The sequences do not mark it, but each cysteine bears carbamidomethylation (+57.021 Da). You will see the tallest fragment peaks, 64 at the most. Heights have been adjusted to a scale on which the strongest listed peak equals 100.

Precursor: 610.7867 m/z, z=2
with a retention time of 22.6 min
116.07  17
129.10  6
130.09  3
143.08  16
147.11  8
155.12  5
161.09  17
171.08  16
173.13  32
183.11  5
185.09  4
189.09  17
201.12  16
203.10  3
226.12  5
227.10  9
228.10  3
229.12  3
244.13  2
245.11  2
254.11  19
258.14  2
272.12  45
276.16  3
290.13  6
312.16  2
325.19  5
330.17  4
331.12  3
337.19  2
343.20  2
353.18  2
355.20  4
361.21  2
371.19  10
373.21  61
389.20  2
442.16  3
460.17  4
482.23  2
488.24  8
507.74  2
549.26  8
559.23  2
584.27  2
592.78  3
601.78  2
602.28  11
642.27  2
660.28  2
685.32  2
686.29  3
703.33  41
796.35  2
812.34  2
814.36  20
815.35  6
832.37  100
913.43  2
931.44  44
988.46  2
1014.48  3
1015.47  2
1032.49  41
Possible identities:
  STTVETNDPEK	confident, 99%
Monoisotopic mass: 1219.5568 Da
Backbone bonds with an ion: 9 of 10
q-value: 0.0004
Observed mass: 1219.559 Da
Residues the ladder does not order: S1-T2
Assignments:
116.07  17 <unassigned>
129.10  6 <y(1)-H2O>
130.09  3 <y(1)-NH3>
143.08  16 <unassigned>
147.11  8 <y(1)>
155.12  5 <unassigned>
161.09  17 <a(2)>
171.08  16 <b(2)-H2O>
173.13  32 <int(TV-CO)>
183.11  5 <int(TV-H2O)>
185.09  4 <int(TT-H2O)>
189.09  17 <b(2)>
201.12  16 <int(TV)>
203.10  3 <int(TT)>
226.12  5 <unassigned>
227.10  9 <int(PE)>
228.10  3 <unassigned>
229.12  3 <int(VE)>
244.13  2 <unassigned>
245.11  2 <unassigned>
254.11  19 <unassigned>
258.14  2 <y(2)-H2O>
272.12  45 <b(3)-H2O>
276.16  3 <y(2)>
290.13  6 <b(3)>
312.16  2 <int(TVE-H2O)>
325.19  5 <unassigned>
330.17  4 <int(TVE)>
331.12  3 <int(TND)>
337.19  2 <unassigned>
343.20  2 <unassigned>
353.18  2 <unassigned>
355.20  4 <y(3)-H2O>
361.21  2 <a(4)>
371.19  10 <b(4)-H2O>
373.21  61 <y(3)>
389.20  2 <b(4)>
442.16  3 <unassigned>
460.17  4 <int(ETND)>
482.23  2 <unassigned>
488.24  8 <y(4)>
507.74  2 <y(9)-H2O++>
549.26  8 <unassigned>
559.23  2 <unassigned>
584.27  2 <y(5)-H2O>
592.78  3 <unassigned>
601.78  2 <parent-H2O++>
602.28  11 <y(5)>
642.27  2 <unassigned>
660.28  2 <unassigned>
685.32  2 <y(6)-H2O>
686.29  3 <unassigned>
703.33  41 <y(6)>
796.35  2 <unassigned>
812.34  2 <unassigned>
814.36  20 <y(7)-H2O>
815.35  6 <unassigned>
832.37  100 <y(7)>
913.43  2 <y(8)-H2O>
931.44  44 <y(8)>
988.46  2 <unassigned>
1014.48  3 <y(9)-H2O>
1015.47  2 <unassigned>
1032.49  41 <y(9)>

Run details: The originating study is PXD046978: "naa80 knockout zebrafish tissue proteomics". The material is from Danio rerio. Experimental condition: material: gut; genotype: wild type. Proteins were cut into peptides with trypsin. Acquisition: HCD on Orbitrap Exploris 480.